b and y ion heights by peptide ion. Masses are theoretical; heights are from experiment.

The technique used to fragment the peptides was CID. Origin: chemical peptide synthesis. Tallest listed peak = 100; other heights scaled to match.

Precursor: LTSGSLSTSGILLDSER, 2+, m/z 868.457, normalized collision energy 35
Masse 1622.823 Int. 1 y16
Masse 1561.796 Int. 3 b16
Masse 1521.776 Int. 6 y15
Masse 1434.743 Int. 5 y14
Masse 1432.753 Int. 1 b15
Masse 1377.722 Int. 5 y13
Masse 1345.721 Int. 12 b14
Masse 1290.690 Int. 22 y12
Masse 1230.694 Int. 11 b13
Masse 1177.606 Int. 100 y11
Masse 1117.610 Int. 13 b12
Masse 1090.574 Int. 54 y10
Masse 1004.526 Int. 22 b11
Masse 989.526 Int. 66 y9
Masse 902.494 Int. 71 y8
Masse 891.442 Int. 3 b10
Masse 845.473 Int. 19 y7
Masse 834.420 Int. 8 b9
Masse 811.915 Int. 5 y16^2
Masse 761.391 Int. 30 y15^2
Masse 747.388 Int. 8 b8
Masse 732.389 Int. 97 y6
Masse 717.875 Int. 3 y14^2
Masse 689.365 Int. 1 y13^2
Masse 646.341 Int. 8 b7
Masse 645.849 Int. 8 y12^2
Masse 619.305 Int. 57 y5
Masse 589.307 Int. 1 y11^2
Masse 559.309 Int. 14 b6
Masse 506.221 Int. 54 y4
Masse 495.267 Int. 1 y9^2
Masse 446.225 Int. 3 b5
Masse 391.194 Int. 24 y3
Masse 359.193 Int. 1 b4
Masse 304.162 Int. 2 y2
Masse 302.171 Int. 1 b3

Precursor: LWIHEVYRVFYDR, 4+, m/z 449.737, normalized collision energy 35
Masse 811.412 Int. 1 b12^2
Masse 778.425 Int. 1 b6
Masse 748.886 Int. 1 y11^2
Masse 699.346 Int. 1 y5
Masse 692.344 Int. 10 y10^2
Masse 679.356 Int. 1 b5
Masse 672.367 Int. 1 b10^2
Masse 623.814 Int. 17 y9^2
Masse 600.278 Int. 1 y4
Masse 561.619 Int. 100 y12^3
Masse 559.293 Int. 3 y8^2
Masse 550.314 Int. 3 b4
Masse 549.298 Int. 1 b8^2
Masse 541.277 Int. 4 b12^3
Masse 509.759 Int. 6 y7^2
Masse 502.935 Int. 1 b11^3
Masse 471.248 Int. 1 b7^2
Masse 461.898 Int. 14 y10^3
Masse 453.209 Int. 1 y3
Masse 428.227 Int. 1 y6^2
Masse 416.212 Int. 1 y9^3
Masse 413.255 Int. 1 b3
Masse 389.716 Int. 1 b6^2
Masse 373.198 Int. 1 y8^3
Masse 366.535 Int. 1 b8^3
Masse 350.177 Int. 1 y5^2
Masse 340.182 Int. 1 b5^2
Masse 340.175 Int. 1 y7^3
Masse 300.171 Int. 11 b2
Masse 290.146 Int. 1 y2
Masse 275.660 Int. 1 b4^2
Masse 227.108 Int. 1 y3^2
Masse 175.119 Int. 2 y1
Masse 145.577 Int. 1 y2^2

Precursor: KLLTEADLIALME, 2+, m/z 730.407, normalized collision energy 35
Masse 1331.713 Int. 1 y12
Masse 1312.755 Int. 5 b12
Masse 1218.629 Int. 2 y11
Masse 1181.714 Int. 100 b11
Masse 1105.545 Int. 3 y10
Masse 1068.630 Int. 62 b10
Masse 1004.497 Int. 2 y9
Masse 997.593 Int. 79 b9
Masse 884.509 Int. 17 b8
Masse 875.454 Int. 3 y8
Masse 804.417 Int. 3 y7
Masse 771.425 Int. 6 b7
Masse 689.390 Int. 4 y6
Masse 656.881 Int. 73 b12^2
Masse 656.398 Int. 73 b6
Masse 591.361 Int. 100 b11^2
Masse 585.361 Int. 7 b5
Masse 576.306 Int. 8 y5
Masse 534.819 Int. 37 b10^2
Masse 499.300 Int. 5 b9^2
Masse 463.222 Int. 24 y4
Masse 456.318 Int. 3 b4
Masse 392.185 Int. 9 y3
Masse 386.216 Int. 1 b7^2
Masse 355.270 Int. 4 b3
Masse 279.101 Int. 45 y2
Masse 242.186 Int. 1 b2

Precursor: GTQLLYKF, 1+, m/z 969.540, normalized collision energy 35
Masse 912.519 Int. 1 y7
Masse 811.471 Int. 8 y6
Masse 804.461 Int. 29 b7
Masse 683.413 Int. 16 y5
Masse 676.366 Int. 100 b6
Masse 570.329 Int. 19 y4
Masse 513.303 Int. 64 b5
Masse 457.245 Int. 30 y3
Masse 400.219 Int. 26 b4
Masse 294.181 Int. 7 y2
Masse 287.135 Int. 5 b3

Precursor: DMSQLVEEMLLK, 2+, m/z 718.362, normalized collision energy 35
Masse 1320.690 Int. 2 y11
Masse 1289.612 Int. 34 b11
Masse 1189.650 Int. 35 y10
Masse 1176.527 Int. 34 b10
Masse 1063.443 Int. 20 b9
Masse 974.559 Int. 73 y8
Masse 932.403 Int. 26 b8
Masse 861.475 Int. 77 y7
Masse 803.360 Int. 13 b7
Masse 762.407 Int. 85 y6
Masse 674.318 Int. 100 b6
Masse 633.364 Int. 53 y5
Masse 595.328 Int. 10 y10^2
Masse 575.249 Int. 25 b5
Masse 551.812 Int. 8 y9^2
Masse 504.321 Int. 30 y4
Masse 487.783 Int. 11 y8^2
Masse 462.165 Int. 17 b4
Masse 381.707 Int. 3 y6^2
Masse 373.281 Int. 14 y3
Masse 334.107 Int. 3 b3
Masse 260.197 Int. 10 y2
Masse 247.075 Int. 4 b2

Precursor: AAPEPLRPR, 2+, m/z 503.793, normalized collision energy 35
Masse 935.542 Int. 1 y8
Masse 864.505 Int. 3 y7
Masse 832.468 Int. 1 b8
Masse 767.452 Int. 1 y6
Masse 735.415 Int. 4 b7
Masse 638.410 Int. 14 y5
Masse 579.314 Int. 1 b6
Masse 541.357 Int. 1 y4
Masse 468.275 Int. 7 y8^2
Masse 466.230 Int. 1 b5
Masse 432.756 Int. 100 y7^2
Masse 428.273 Int. 1 y3
Masse 416.737 Int. 1 b8^2
Masse 384.230 Int. 1 y6^2
Masse 369.177 Int. 1 b4
Masse 368.211 Int. 1 b7^2
Masse 319.708 Int. 39 y5^2
Masse 272.172 Int. 5 y2
Masse 271.182 Int. 1 y4^2
Masse 240.134 Int. 1 b3
Masse 175.119 Int. 1 y1
Masse 143.081 Int. 1 b2

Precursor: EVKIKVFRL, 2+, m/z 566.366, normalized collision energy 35
Masse 1002.682 Int. 1 y8
Masse 1000.630 Int. 2 b8
Masse 903.614 Int. 6 y7
Masse 844.529 Int. 2 b7
Masse 775.519 Int. 44 y6
Masse 697.461 Int. 2 b6
Masse 662.435 Int. 75 y5
Masse 598.392 Int. 3 b5
Masse 534.340 Int. 49 y4
Masse 501.845 Int. 78 y8^2
Masse 500.819 Int. 81 b8^2
Masse 470.297 Int. 22 b4
Masse 452.311 Int. 100 y7^2
Masse 435.271 Int. 33 y3
Masse 422.768 Int. 1 b7^2
Masse 388.263 Int. 3 y6^2
Masse 357.213 Int. 7 b3
Masse 349.234 Int. 1 b6^2
Masse 288.203 Int. 4 y2
Masse 229.118 Int. 2 b2

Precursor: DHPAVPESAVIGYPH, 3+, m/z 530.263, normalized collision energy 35
Masse 1473.749 Int. 1 y14
Masse 1336.690 Int. 1 y13
Masse 1336.653 Int. 1 b13
Masse 1173.590 Int. 1 b12
Masse 1069.531 Int. 1 y10
Masse 1003.484 Int. 13 b10
Masse 972.479 Int. 1 y9
Masse 904.416 Int. 14 b9
Masse 843.436 Int. 1 y8
Masse 833.379 Int. 2 b8
Masse 756.404 Int. 1 y7
Masse 746.347 Int. 2 b7
Masse 737.378 Int. 1 y14^2
Masse 717.357 Int. 3 b14^2
Masse 685.367 Int. 11 y6
Masse 668.848 Int. 9 y13^2
Masse 668.830 Int. 9 b13^2
Masse 620.322 Int. 2 y12^2
Masse 617.304 Int. 2 b6
Masse 587.299 Int. 65 b12^2
Masse 586.298 Int. 41 y5
Masse 584.803 Int. 1 y11^2
Masse 558.788 Int. 81 b11^2
Masse 535.269 Int. 3 y10^2
Masse 520.251 Int. 6 b5
Masse 473.214 Int. 100 y4
Masse 452.712 Int. 11 b9^2
Masse 422.222 Int. 2 y8^2
Masse 421.183 Int. 1 b4
Masse 417.193 Int. 8 b8^2
Masse 416.193 Int. 18 y3
Masse 378.706 Int. 1 y7^2
Masse 373.677 Int. 1 b7^2
Masse 350.146 Int. 1 b3
Masse 309.156 Int. 1 b6^2
Masse 293.653 Int. 7 y5^2
Masse 253.130 Int. 5 y2
Masse 253.093 Int. 5 b2
Masse 237.111 Int. 1 y4^2
Masse 211.095 Int. 1 b4^2
Masse 156.077 Int. 2 y1

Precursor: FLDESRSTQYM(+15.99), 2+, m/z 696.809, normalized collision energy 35
Masse 1245.542 Int. 1 y10
Masse 1227.564 Int. 46 b10
Masse 1132.458 Int. 42 y9
Masse 1064.501 Int. 100 b9
Masse 1017.431 Int. 11 y8
Masse 936.442 Int. 26 b8
Masse 888.388 Int. 21 y7
Masse 835.394 Int. 10 b7
Masse 801.356 Int. 10 y6
Masse 748.362 Int. 20 b6
Masse 645.255 Int. 11 y5
Masse 623.274 Int. 9 y10^2
Masse 614.286 Int. 19 b10^2
Masse 592.261 Int. 8 b5
Masse 566.732 Int. 16 y9^2
Masse 558.223 Int. 9 y4
Masse 532.754 Int. 5 b9^2
Masse 509.219 Int. 1 y8^2
Masse 505.229 Int. 6 b4
Masse 457.175 Int. 9 y3
Masse 418.201 Int. 1 b7^2
Masse 401.182 Int. 1 y6^2
Masse 376.187 Int. 11 b3
Masse 329.117 Int. 69 y2
Masse 261.160 Int. 8 b2

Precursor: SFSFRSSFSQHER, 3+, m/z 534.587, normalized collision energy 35
Masse 1161.532 Int. 1 b10
Masse 1133.545 Int. 1 y9
Masse 1033.474 Int. 1 b9
Masse 977.444 Int. 1 y8
Masse 946.442 Int. 2 b8
Masse 890.411 Int. 1 y7
Masse 803.379 Int. 1 y6
Masse 799.373 Int. 2 b7
Masse 757.860 Int. 4 y12^2
Masse 714.321 Int. 3 b12^2
Masse 712.341 Int. 1 b6
Masse 684.326 Int. 100 y11^2
Masse 656.311 Int. 6 y5
Masse 649.799 Int. 1 b11^2
Masse 640.810 Int. 10 y10^2
Masse 625.309 Int. 1 b5
Masse 581.270 Int. 1 b10^2
Masse 569.279 Int. 3 y4
Masse 567.276 Int. 2 y9^2
Masse 517.241 Int. 3 b9^2
Masse 489.225 Int. 1 y8^2
Masse 473.725 Int. 1 b8^2
Masse 469.208 Int. 1 b4
Masse 445.709 Int. 1 y7^2
Masse 441.220 Int. 7 y3
Masse 402.193 Int. 1 y6^2
Masse 400.190 Int. 1 b7^2
Masse 356.674 Int. 1 b6^2
Masse 328.659 Int. 2 y5^2
Masse 322.140 Int. 1 b3
Masse 313.158 Int. 1 b5^2
Masse 304.162 Int. 3 y2
Masse 285.143 Int. 1 y4^2
Masse 235.108 Int. 4 b2
Masse 221.114 Int. 1 y3^2
Masse 175.119 Int. 1 y1